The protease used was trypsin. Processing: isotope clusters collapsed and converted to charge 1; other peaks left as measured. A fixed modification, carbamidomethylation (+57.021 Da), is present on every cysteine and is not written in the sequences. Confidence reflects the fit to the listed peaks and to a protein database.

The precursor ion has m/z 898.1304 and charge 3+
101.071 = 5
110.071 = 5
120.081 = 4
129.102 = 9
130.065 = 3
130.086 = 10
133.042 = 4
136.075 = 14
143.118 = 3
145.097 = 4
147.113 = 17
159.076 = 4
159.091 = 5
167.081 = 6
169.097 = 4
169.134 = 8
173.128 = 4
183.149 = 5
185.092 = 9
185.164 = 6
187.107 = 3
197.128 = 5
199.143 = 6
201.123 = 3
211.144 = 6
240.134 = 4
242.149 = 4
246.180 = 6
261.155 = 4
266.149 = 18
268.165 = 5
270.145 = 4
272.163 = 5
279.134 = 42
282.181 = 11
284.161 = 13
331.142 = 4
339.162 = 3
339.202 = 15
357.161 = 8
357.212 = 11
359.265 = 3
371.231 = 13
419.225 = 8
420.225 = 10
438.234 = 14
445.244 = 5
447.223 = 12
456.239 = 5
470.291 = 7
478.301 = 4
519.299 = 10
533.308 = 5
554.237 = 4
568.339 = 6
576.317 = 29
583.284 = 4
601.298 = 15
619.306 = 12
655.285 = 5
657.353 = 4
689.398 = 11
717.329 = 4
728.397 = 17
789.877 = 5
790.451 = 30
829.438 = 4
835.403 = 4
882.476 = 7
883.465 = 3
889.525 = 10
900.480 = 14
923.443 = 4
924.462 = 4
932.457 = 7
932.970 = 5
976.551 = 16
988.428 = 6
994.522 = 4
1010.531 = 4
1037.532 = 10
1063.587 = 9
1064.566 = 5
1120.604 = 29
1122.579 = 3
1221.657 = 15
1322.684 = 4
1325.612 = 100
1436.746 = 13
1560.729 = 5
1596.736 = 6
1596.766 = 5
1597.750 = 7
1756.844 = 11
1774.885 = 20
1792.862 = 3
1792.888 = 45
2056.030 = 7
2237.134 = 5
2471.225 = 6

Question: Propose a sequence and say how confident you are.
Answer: TAPSVYPLAPVCGGTTGSSVTLGCLVK [0.99]

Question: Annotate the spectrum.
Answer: 129.102 y1-H2O+ | 130.086 y1-NH3+ | 133.042 imm C(cam) | 136.075 imm Y | 145.097 a2+ | 147.113 y1+ | 159.076 GT internal | 167.081 PS-H2O internal | 169.097 AP internal | 169.134 PV-CO internal | 173.128 VT-CO internal | 183.149 PL-CO internal | 185.092 PS internal | 187.107 SV internal | 197.128 PV internal | 201.123 VT internal | 211.144 PL internal | 242.149 a3+ | 246.180 y2+ | 266.149 PSV-H2O internal | 268.165 APV internal | 270.145 b3+ | 282.181 PLA internal | 284.161 PSV internal | 331.142 LGC internal | 339.162 b4-H2O+ | 357.161 PVC internal | 359.265 y3+ | 371.231 VTLG internal | 438.234 b5-H2O+ | 445.244 YPLA internal | 447.223 PSVY internal | 456.239 b5+ | 478.301 PLAPV internal | 519.299 y4+ | 576.317 y5+ | 601.298 b6-H2O+ | 619.306 b6+ | 689.398 y6+ | 789.877 y16-H2O++ | 790.451 y7+ | 829.438 b8+ | 882.476 b9-H2O+ | 889.525 y8+ | 900.480 b9+ | 932.457 y19++ | 976.551 y9+ | 1037.532 y21++ | 1063.587 y10+ | 1120.604 y11+ | 1221.657 y12+ | 1322.684 y13+ | 1436.746 y15+ | 1596.766 y16+ | 1774.885 y18-H2O+ | 1792.888 y18+ | 2056.030 y21-H2O+ | 2237.134 y22+

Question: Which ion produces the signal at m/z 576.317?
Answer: m/z 576.317, ion y5+, the last 5 residues (GCLVK), charge 1+.

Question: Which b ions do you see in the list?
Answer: b3, b5, b6, b8 and b9.